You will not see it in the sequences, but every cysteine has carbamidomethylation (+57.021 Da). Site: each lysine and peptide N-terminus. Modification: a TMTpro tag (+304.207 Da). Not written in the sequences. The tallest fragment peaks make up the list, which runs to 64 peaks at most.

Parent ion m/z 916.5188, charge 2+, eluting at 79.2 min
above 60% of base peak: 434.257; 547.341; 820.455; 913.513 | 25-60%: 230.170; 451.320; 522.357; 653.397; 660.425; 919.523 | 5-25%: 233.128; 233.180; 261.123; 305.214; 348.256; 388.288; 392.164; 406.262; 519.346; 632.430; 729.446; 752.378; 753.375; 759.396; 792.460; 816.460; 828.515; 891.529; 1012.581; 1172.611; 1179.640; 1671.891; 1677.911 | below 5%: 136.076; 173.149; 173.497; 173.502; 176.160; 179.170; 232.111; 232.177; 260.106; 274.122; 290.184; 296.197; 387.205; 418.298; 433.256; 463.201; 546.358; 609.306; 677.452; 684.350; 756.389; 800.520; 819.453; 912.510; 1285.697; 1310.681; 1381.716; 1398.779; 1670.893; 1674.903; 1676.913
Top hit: ELICVPYMAK
Posterior probability: 50%
Also possible: EIICVPYMAK - 50%
These differ only by I and L, which have the same mass.
Measured neutral mass: 1831.023 Da
Ion assignments (first sequence):
136.076	imm. Y
232.111	CV-CO internal
233.128	PY-CO internal
260.106	CV internal
261.123	PY internal
274.122	IC internal
305.214	intact tag
387.205	LIC internal
392.164	PYM internal
406.262	a1
434.257	b1
451.320	y1
463.201	PYMA internal
519.346	a2
522.357	y2
547.341	b2
632.430	a3
653.397	y3
660.425	b3
792.460	a4
816.460	y4
820.455	b4
891.529	a5
913.513	y5
919.523	b5
1012.581	y6
1172.611	y7
1179.640	b7
1285.697	y8
1310.681	b8
1381.716	b9
1398.779	y9

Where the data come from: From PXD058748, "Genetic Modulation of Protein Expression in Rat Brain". Source species: Rattus norvegicus. Conditions of this sample: material: whole brain. Digestion was done with trypsin. The instrument was Orbitrap Fusion, and the fragmentation method was HCD.